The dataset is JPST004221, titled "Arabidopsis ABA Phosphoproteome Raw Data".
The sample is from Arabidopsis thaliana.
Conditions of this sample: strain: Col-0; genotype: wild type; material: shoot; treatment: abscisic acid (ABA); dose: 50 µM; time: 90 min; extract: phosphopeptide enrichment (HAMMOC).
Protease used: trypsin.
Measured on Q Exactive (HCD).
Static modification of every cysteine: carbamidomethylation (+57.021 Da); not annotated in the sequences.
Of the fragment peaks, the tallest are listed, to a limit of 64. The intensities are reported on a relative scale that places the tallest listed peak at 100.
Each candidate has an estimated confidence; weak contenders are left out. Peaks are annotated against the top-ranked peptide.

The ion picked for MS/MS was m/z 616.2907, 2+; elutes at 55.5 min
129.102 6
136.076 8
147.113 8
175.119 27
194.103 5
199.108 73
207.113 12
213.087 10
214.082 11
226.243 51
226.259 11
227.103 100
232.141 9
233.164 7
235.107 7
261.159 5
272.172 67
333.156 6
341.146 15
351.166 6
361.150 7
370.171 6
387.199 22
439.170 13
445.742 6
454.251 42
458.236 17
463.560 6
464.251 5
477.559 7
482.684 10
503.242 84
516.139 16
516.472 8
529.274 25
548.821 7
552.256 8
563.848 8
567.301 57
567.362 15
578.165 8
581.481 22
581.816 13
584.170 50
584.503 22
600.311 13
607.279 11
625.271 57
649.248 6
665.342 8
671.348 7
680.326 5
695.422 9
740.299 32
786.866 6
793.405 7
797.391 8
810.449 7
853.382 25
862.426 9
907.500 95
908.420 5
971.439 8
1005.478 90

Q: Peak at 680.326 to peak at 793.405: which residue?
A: The step is 113.079; leucine or isoleucine (L/I) has residue mass 113.084 and matches it.

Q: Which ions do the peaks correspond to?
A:
mz,ion
175.119,y1
272.172,y2
439.170,y3
552.256,y4
665.342,y5
908.420,y7
1005.478,y8
503.242,y8^2
227.103,b2
680.326,b6
793.405,b7
567.362,y5-H3PO4
695.422,y6-H3PO4
810.449,y7-H3PO4
907.500,y8-H3PO4
454.251,y8-H3PO4^2
862.426,b8-H3PO4
199.108,a2
567.301,precursor-H3PO4^2
213.087,internal-PD
341.146,internal-PDQ

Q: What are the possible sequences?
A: PEPDQILS(ph)PR, 99%

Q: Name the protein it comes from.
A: Probable purine permease 17 (PUP17, Q1PFJ4), residues 22 to 31 (not unique: other genes encoding it, 6).

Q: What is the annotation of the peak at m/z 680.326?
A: The ion b6 gives the peak at m/z 680.326; it corresponds to the first 6 residues (PEPDQI), charge 1+.